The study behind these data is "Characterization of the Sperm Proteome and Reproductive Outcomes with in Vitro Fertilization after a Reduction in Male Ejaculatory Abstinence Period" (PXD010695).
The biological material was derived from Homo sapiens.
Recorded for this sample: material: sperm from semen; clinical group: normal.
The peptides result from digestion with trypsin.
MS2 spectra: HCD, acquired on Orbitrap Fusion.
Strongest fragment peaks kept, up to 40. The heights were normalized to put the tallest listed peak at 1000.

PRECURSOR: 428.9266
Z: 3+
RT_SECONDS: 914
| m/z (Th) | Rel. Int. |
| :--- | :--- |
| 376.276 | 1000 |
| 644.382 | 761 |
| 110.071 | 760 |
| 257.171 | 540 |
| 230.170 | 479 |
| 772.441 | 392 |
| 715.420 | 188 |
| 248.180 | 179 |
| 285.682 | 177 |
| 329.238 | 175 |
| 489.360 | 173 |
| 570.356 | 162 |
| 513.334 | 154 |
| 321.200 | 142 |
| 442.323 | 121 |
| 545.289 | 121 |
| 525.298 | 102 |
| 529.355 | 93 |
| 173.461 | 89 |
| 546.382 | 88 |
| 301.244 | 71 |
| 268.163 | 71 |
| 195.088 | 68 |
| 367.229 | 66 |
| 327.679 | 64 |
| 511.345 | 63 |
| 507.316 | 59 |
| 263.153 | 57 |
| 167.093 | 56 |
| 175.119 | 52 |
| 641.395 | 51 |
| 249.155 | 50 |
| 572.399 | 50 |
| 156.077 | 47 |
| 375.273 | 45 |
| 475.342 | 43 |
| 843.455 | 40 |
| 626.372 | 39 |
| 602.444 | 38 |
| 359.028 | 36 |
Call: (tmt)-VLSDAGHK(tmt) (0.99)
Modifications: a TMT 6/10/11-plex tag on the N-terminus and a TMT 6/10/11-plex tag on K8
Monoisotopic mass: 1283.7603 Da
Mass error: -1.8 ppm
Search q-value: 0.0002
Residues the ladder does not order: none
Fragment annotation: [(110.071, "imm H"), (167.093, "internal GH-CO"), (195.088, "internal GH"), (230.170, "cleaved tag"), (257.171, "y2++"), (285.682, "y3++"), (301.244, "a1"), (321.200, "y4++"), (329.238, "b1"), (376.276, "y1"), (442.323, "b2"), (511.345, "b3-H2O"), (513.334, "y2"), (529.355, "b3"), (570.356, "y3"), (626.372, "b4-H2O"), (641.395, "y4"), (644.382, "b4"), (715.420, "b5"), (772.441, "b6"), (843.455, "y6")]